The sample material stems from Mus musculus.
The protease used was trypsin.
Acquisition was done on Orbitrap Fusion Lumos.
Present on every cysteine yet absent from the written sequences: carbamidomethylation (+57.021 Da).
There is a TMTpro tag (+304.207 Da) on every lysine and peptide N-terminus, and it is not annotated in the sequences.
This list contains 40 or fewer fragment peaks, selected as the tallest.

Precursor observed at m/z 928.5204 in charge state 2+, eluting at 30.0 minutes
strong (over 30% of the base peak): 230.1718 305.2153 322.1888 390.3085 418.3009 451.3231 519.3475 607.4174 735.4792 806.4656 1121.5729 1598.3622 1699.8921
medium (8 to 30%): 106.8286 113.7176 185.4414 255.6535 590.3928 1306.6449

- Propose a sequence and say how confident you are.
  ITATDAEDQGVK (confidence 99%)

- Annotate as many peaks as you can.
    418.30 b1
  390.31 a1
  806.47 b5
  305.22 whole tag
  451.32 y1
  607.42 y3
  1121.57 b8
  735.48 y4
  519.35 b2
  590.39 b3
  1306.64 b10

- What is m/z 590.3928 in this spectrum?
  m/z 590.3928 is due to b3, that is, the first 3 residues (ITA), charge 1+.